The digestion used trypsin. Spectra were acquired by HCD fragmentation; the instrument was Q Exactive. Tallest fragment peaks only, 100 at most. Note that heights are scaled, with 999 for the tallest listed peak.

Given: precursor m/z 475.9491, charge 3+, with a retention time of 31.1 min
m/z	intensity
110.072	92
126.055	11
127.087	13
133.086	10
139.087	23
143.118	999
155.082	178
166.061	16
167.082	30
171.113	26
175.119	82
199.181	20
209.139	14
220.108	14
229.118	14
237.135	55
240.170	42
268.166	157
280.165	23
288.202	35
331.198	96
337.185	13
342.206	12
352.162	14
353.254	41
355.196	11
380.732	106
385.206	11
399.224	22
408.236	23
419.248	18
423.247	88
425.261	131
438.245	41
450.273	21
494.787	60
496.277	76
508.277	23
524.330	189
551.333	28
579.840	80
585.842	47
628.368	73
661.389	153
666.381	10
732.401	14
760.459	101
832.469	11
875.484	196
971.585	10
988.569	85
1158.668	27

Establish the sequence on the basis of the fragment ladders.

The uncharged mass of the precursor at m/z 475.9491 (3+) is 1424.825 Da.

y series, read from the C-terminus, starting from water plus a proton (19.018):
y1 175.119: +156.101 = R
y2 288.202: +113.083 = L/I
y3 425.261: +137.059 = H
y4 524.330: +99.069 = V
y5 661.389: +137.059 = H
y6 760.459: +99.070 = V
y7 875.484: +115.025 = D
y8 988.569: +113.085 = L/I
y10 1158.668: +170.099 = possibly A + V, or G + L/I (order not shown)
From: last y ion; to: whole peptide (MH+); difference: 267.16 = a gap of unknown composition

b series | from N-terminus | start H+ (1.007):
b1 171.113: +170.106 = L/I with the terminal +57.02
b2 268.166: +97.053 = P
b? 666.381: +398.215 = a gap of unknown composition

These steps get as far as (cam)-LP<gap 170.099>LDVHVHLR, leaving the gaps open. L is written for L/I.

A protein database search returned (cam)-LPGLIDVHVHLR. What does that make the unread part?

Gap 170.099 -> GL (170.106)
The peptide's calculated mass is 1424.825 Da.

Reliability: fairly high, 85%
Explained peaks: 143.12 = a1+; 875.48 = y7+; 524.33 = y4+; 155.08 = internal PG; 268.17 = b2+; 661.39 = y5+; 425.26 = y3+; 380.73 = y6++; 760.46 = y6+; 331.20 = y5++; 110.07 = imm H; 988.57 = y8+; 175.12 = y1+; 579.84 = y10++; 496.28 = internal PGLID; 628.37 = y11++; 494.79 = y8++; 237.14 = internal VH; 240.17 = a2+; 438.25 = y7++; 288.20 = y2+; 551.33 = y9++; 1158.67 = y10+; 171.11 = b1+; 408.24 = y3-NH3+; 399.22 = internal GLID; 419.25 = y11+++; 229.12 = internal ID; 209.14 = internal VH-CO; 352.16 = internal DVH; 127.09 = internal PG-CO; 666.38 = b6+